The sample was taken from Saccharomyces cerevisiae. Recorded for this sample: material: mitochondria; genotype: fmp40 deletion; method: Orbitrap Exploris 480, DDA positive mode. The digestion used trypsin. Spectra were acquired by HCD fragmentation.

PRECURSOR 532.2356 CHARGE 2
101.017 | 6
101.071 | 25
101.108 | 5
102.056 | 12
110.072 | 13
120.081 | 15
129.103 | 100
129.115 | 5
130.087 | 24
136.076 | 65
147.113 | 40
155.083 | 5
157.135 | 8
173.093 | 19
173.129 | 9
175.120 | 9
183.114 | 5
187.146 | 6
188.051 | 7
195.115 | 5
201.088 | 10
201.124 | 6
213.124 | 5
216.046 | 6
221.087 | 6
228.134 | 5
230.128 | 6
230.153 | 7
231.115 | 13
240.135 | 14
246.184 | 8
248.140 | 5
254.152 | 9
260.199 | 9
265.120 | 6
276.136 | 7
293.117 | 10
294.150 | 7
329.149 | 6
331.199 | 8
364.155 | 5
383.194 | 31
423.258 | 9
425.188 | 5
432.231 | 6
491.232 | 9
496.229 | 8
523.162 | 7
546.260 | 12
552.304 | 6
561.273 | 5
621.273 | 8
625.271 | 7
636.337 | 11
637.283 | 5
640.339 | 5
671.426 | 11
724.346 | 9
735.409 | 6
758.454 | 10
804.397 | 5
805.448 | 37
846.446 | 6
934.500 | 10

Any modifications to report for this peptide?
Yes. What should be reported: oxidation on M7.

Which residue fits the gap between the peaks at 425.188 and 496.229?
The match is alanine (A): gap 71.041, residue mass 71.037.

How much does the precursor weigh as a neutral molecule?
(m/z − 1.00728) × 2 = 1062.457 Da.

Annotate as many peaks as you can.
101.071 = a1; 101.108 = imm. K; 102.056 = imm. E; 120.081 = imm. F; 129.103 = y1-H2O; 130.087 = y1-NH3; 136.076 = imm. Y; 147.113 = y1; 230.153 = y2-CH4SO; 248.140 = a2; 276.136 = b2; 294.150 = y2; 364.155 = internal YEA; 425.188 = y3; 432.231 = y4-CH4SO; 496.229 = y4; 561.273 = y5-CH4SO; 621.273 = b5-H2O; 625.271 = y5

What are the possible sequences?
QFYEAMM[+15.9949]K, 95%

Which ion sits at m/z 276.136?
m/z 276.136, ion b2, the first 2 residues (QF), charge 1+.